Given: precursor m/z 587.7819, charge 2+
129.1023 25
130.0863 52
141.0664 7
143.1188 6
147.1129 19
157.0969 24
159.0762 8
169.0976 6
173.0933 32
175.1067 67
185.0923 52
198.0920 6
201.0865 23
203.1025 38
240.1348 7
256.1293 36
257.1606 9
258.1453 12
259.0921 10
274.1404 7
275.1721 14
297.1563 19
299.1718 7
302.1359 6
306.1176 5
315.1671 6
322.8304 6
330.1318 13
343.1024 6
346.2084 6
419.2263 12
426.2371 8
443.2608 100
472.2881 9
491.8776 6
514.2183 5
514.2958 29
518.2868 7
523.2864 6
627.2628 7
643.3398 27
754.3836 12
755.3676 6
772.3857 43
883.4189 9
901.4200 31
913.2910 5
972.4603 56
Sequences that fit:
* TTAEEEAPAQK (prob. 0.99)
Modified residues: none
Monoisotopic mass: 1173.5513 Da
Mass error: -1.8 ppm
Intensity explained: 85%
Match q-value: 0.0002
Order not shown by the fragments: none
Peaks accounted for:
mz,ion
129.1023,y1-H2O
130.0863,y1-NH3
147.1129,y1
169.0976,internal AP
173.0933,internal TA
175.1067,a2
185.0923,b2-H2O
201.0865,internal AE
203.1025,b2
240.1348,internal APA
256.1293,b3-H2O
257.1606,y2-H2O
258.1453,y2-NH3
259.0921,internal EE
274.1404,b3
275.1721,y2
297.1563,internal PAQ
302.1359,internal TAE
330.1318,internal AEE
346.2084,y3
426.2371,y4-NH3
443.2608,y4
514.2183,b5-H2O
514.2958,y5
643.3398,y6
754.3836,y7-H2O
755.3676,y7-NH3
772.3857,y7
883.4189,y8-H2O
901.4200,y8
972.4603,y9

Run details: The peptides result from digestion with trypsin. The instrument in this experiment was Orbitrap Exploris 240; ions were fragmented by HCD.